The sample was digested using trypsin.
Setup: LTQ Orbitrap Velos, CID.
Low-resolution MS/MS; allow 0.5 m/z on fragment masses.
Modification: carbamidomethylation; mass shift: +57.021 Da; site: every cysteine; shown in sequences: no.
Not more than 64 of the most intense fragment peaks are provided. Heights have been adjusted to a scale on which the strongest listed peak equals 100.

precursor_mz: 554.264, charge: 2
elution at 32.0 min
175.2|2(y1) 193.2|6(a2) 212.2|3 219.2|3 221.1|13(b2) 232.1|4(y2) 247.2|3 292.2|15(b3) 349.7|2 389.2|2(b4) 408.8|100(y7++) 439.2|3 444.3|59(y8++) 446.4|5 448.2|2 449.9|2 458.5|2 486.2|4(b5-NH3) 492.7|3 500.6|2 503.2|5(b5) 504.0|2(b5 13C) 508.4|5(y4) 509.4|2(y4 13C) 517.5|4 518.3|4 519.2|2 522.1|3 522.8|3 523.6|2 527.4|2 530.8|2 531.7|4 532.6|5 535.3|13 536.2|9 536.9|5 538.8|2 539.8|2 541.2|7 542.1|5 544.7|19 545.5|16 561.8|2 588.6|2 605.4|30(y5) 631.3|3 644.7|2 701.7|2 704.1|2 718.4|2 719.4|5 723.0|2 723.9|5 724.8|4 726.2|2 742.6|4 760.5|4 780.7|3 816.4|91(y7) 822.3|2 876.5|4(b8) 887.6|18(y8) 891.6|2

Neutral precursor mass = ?
The m/z less the proton mass (1.00728), all multiplied by 2, is 1106.513 Da.

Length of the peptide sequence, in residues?
It has 10 residues.

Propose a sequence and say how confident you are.
GYAPNPFEGR
Posterior probability: 99%